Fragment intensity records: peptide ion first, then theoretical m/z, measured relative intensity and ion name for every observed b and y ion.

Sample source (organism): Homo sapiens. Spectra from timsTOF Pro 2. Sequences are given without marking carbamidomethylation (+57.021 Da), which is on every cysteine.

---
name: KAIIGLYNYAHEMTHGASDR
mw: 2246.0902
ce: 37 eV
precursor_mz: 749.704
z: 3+
masses: [313.22,505.24,570.75,642.30,687.36,687.80,743.34,826.35,873.52,874.38,882.89,911.40,967.94,1003.43,1024.49,1060.00,1107.62,1140.49,1374.59]
heights: [0.397,0.128,1.000,0.141,0.167,0.718,0.423,0.667,0.269,0.833,0.269,0.859,0.282,0.167,0.308,0.564,0.949,0.295,0.526]
ann: ["b3","y5","y10^2","y6","b12^2","y12^2","y7","y14^2","b8","y8","y15^2","y16^2","y17^2","y9","y18^2","y19^2","b10","y10","y12"]

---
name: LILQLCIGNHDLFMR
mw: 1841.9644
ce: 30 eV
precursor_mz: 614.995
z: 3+
masses: [306.16,453.23,495.23,551.78,566.31,631.79,681.34,688.33,752.36,808.91,818.40,854.52,989.46,1102.55,1262.58,1375.66]
heights: [0.214,0.231,0.897,0.496,0.504,0.513,0.256,0.179,0.342,0.539,0.231,0.103,1.000,0.453,0.239,0.222]
ann: ["y2","y3","y8^2","y9^2","y4","y10^2","y5","y11^2","y12^2","y13^2","y6","b7","y8","y9","y10","y11"]

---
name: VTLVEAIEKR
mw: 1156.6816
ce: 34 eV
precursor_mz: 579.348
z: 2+
masses: [303.21,314.21,413.28,432.26,545.34,613.36,616.38,745.42,844.49,957.57,1058.62]
heights: [0.306,0.422,0.220,0.081,0.179,0.260,1.000,0.416,0.364,0.601,0.243]
ann: ["y2","b3","b4","y3","y4","b6","y5","y6","y7","y8","y9"]